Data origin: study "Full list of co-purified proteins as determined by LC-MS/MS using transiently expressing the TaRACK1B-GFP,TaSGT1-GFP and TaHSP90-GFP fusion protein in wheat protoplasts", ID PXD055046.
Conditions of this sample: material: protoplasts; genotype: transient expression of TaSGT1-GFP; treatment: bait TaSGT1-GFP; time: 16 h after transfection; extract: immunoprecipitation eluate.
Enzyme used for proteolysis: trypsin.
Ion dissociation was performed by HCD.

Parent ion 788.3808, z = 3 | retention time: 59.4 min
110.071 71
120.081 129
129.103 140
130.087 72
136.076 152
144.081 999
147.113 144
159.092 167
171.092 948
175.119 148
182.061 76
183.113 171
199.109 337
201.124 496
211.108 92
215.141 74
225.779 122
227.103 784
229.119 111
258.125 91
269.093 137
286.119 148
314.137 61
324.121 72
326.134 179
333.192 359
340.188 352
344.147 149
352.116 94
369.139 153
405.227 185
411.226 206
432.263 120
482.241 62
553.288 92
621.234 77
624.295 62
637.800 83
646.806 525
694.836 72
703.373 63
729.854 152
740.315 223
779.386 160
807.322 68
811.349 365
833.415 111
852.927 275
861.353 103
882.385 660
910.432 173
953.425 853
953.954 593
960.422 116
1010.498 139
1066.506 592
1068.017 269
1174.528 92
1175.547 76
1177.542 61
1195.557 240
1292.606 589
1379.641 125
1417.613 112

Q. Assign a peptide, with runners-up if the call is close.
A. EVDISDFVAGRPEDEALDVMR
Probability correct: 0.99

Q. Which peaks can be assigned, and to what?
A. 120.081 = immonium F, 175.119 = y(1), 201.124 = a(2), 211.108 = b(2)-H2O, 229.119 = b(2), 326.134 = b(3)-H2O, 344.147 = b(3), 405.227 = y(3), 729.854 = y(13)^2, 779.386 = y(14)^2, 833.415 = y(7), 852.927 = y(15)^2, 910.432 = y(16)^2, 953.954 = y(17)^2, 1010.498 = y(18)^2, 1068.017 = y(19)^2, 1174.528 = y(10)

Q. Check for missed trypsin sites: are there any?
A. None were missed.